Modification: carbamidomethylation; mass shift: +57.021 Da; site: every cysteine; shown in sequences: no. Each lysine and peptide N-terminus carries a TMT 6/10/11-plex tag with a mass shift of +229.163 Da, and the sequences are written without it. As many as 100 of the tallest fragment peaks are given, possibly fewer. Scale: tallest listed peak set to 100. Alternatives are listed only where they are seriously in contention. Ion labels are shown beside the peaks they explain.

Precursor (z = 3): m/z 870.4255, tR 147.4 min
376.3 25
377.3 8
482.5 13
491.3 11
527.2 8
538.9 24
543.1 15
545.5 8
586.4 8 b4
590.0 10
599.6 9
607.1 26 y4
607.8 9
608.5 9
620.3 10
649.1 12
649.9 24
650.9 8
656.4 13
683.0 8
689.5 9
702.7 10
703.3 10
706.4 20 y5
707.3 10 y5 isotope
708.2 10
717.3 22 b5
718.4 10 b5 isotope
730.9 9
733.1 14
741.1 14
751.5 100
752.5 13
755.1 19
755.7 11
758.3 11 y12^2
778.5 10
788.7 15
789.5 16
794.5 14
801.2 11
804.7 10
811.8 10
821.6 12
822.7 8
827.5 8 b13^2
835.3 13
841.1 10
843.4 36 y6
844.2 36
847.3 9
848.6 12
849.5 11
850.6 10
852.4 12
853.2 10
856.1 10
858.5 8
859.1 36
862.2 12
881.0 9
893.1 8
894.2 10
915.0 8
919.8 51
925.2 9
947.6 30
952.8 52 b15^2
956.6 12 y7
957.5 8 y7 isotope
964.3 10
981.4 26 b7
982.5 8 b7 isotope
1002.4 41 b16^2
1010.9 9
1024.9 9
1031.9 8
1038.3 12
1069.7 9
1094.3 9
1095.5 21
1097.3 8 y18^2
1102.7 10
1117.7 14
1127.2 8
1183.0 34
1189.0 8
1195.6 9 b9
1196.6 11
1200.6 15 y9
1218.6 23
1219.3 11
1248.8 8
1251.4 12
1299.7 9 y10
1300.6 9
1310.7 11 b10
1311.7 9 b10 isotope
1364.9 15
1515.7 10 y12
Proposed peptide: EGGLMYTITDVDELHVWMDR (99%)
Modifications: only the fixed ones | Formula: C112[13C]4H178N27[15N]O36S2 | Calculated mass: 2608.2505 Da | Error: +1.6 ppm | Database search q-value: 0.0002 | Precursor neutral mass: 2608.255 Da | Order not shown by the fragments: E1-G2, G3-L4, Y6-T7, D12-E13, W17-R20

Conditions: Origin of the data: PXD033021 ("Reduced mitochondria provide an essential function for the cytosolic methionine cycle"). Organism(s): Paratrimastix pyriformis. Conditions of this sample: material: cells; tmt channels: differential centrifugation subcellular fractions (LOPIT). The enzyme used for digestion was trypsin. Instrument and fragmentation method: Orbitrap Fusion, CID. Fragment tolerance: 0.5 m/z.